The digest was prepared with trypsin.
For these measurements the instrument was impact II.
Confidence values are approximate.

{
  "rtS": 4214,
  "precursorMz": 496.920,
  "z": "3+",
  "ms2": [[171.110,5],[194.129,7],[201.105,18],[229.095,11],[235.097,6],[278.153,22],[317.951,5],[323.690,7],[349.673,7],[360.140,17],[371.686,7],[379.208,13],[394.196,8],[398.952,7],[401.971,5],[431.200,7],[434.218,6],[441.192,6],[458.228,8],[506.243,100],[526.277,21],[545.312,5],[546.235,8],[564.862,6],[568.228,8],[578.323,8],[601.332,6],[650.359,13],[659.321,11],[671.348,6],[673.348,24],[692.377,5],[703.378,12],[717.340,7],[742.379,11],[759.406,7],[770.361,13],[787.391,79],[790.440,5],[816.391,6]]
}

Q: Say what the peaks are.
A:
278.153  y2 +MK
506.243  y4 +PM
379.208  b4
526.277  b5 +F
673.348  b6 +F
787.391  b7 +N
394.196  b7^2
770.361  b7-NH3
434.218  b8-NH3^2
360.140  int PMM

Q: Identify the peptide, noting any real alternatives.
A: AGLHFFNPVPMMK
Confidence: 0.99

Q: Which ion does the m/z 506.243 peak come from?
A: Peak at m/z 506.243, assigned y4: the last 4 residues (PMMK), charge 1+.